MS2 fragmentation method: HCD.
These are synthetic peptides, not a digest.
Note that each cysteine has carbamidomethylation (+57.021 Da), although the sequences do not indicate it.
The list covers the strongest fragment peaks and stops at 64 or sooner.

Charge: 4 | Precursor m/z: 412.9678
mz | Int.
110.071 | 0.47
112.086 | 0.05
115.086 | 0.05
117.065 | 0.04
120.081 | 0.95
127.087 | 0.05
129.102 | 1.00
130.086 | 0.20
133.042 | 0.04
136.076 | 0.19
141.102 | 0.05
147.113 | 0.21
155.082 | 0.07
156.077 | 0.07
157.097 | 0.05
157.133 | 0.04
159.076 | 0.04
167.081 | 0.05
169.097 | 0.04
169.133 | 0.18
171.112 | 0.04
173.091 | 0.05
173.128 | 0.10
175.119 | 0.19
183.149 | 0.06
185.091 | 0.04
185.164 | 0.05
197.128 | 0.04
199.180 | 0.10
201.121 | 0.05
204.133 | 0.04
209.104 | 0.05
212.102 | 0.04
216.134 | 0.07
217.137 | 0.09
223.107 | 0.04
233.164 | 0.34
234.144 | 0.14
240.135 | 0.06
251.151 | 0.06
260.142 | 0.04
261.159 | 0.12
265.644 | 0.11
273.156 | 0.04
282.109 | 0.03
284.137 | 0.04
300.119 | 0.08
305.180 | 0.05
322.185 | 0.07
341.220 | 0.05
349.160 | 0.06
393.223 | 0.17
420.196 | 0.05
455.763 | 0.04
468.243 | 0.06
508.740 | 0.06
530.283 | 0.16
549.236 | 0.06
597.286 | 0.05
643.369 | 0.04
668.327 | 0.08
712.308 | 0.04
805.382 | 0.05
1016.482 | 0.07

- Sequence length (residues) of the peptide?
  14 residues long.

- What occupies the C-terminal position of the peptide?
  The residue is lysine (K).

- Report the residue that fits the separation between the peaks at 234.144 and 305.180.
  The peaks are 71.036 apart, matching alanine (A) with residue mass 71.037.

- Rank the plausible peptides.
  LFLMKPNHAEYASK
Match confidence: 99%
Alternatives: none in contention

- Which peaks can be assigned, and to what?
  110.071 [H immonium]; 120.081 [F immonium]; 129.102 [y1-H2O]; 130.086 [y1-NH3]; 136.076 [Y immonium]; 147.113 [y1]; 159.076 [int(AS)]; 209.104 [int(HA)]; 212.102 [int(PN)]; 216.134 [y2-H2O]; 233.164 [a2]; 234.144 [y2]; 260.142 [int(MK)]; 261.159 [b2]; 305.180 [y3]; 349.160 [int(PNH)]; 420.196 [int(PNHA)]; 468.243 [y4]; 508.740 [y9^2]; 549.236 [int(PNHAE)]; 597.286 [y5]; 668.327 [y6]; 712.308 [int(PNHAEY)]; 805.382 [y7]; 1016.482 [y9]

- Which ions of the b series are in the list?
  b2.

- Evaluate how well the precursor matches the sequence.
  Error in ppm: -1.3 (calculated m/z 412.9684).

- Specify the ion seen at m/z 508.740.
  m/z: 508.740 | Ion: y9^2 | Description: the last 9 residues (PNHAEYASK), charge 2+